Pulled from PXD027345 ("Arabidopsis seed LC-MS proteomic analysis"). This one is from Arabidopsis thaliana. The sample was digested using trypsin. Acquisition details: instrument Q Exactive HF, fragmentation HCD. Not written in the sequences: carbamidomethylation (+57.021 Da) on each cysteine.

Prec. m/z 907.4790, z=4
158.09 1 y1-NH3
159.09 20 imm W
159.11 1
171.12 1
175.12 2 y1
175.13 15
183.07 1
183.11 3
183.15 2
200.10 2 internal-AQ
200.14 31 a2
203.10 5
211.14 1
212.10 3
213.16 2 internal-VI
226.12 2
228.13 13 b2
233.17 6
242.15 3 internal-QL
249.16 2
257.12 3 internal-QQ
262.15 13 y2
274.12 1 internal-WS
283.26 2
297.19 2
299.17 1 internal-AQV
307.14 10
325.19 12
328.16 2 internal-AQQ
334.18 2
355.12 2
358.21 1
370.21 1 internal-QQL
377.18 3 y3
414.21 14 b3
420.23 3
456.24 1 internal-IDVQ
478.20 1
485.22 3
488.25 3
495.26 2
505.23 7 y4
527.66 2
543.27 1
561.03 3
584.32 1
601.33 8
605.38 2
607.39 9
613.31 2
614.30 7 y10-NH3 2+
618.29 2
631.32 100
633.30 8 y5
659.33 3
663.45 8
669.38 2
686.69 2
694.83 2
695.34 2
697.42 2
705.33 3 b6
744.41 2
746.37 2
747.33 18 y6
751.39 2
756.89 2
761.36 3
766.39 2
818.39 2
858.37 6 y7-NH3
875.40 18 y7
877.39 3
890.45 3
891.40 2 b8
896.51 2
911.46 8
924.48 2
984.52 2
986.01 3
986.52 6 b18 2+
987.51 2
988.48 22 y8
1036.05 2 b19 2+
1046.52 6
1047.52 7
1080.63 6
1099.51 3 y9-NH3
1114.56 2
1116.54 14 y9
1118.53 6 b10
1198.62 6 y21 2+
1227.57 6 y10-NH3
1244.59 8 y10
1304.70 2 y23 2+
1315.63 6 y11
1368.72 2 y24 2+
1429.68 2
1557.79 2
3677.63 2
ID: NLWSGFDAQVIAQ[Deamidated]ALKIDVQLAQQLQNQQDSR (prob. 0.75); NLWSGFDAQVIAQALKIDVQ[Deamidated]LAQQLQNQQDSR (prob. 0.10)
Too few site-determining ions to place the modification firmly.
Precursor neutral mass: 3625.887 Da